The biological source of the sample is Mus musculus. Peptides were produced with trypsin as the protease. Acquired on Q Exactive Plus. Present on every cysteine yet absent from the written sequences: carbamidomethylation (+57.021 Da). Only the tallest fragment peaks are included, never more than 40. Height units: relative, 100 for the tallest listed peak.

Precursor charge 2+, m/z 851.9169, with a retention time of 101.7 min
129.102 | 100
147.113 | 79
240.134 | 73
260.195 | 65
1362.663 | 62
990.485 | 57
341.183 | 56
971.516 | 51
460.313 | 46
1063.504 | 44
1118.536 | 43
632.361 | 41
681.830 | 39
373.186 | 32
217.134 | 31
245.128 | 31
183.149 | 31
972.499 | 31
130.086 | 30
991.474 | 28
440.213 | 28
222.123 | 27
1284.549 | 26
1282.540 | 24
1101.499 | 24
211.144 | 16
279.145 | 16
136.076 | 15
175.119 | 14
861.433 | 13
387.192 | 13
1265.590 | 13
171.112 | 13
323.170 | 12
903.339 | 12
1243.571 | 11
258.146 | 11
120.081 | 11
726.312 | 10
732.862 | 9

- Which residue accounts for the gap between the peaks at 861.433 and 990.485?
  The observed gap, 129.052, agrees with the residue mass of glutamate (E), 129.043.

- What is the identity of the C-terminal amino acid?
  It is lysine (K).

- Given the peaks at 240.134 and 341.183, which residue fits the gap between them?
  They sit 101.049 apart, and that matches threonine (T) (residue mass 101.048).

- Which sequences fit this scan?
  #1 [-17.0265]-QKTPFQENDGDSLLK | 0.99

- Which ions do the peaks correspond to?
    147.113 y1
  260.195 y2
  460.313 y4
  632.361 y6
  861.433 y8
  990.485 y9
  1118.536 y10
  1265.590 y11
  1362.663 y12
  681.830 y12^2+
  240.134 b2
  341.183 b3
  129.102 y1-H2O
  130.086 y1-NH3
  1101.499 y10-NH3
  222.123 b2-H2O
  323.170 b3-H2O
  217.134 PF-CO internal
  245.128 PF internal
  373.186 PFQ internal
  120.081 imm F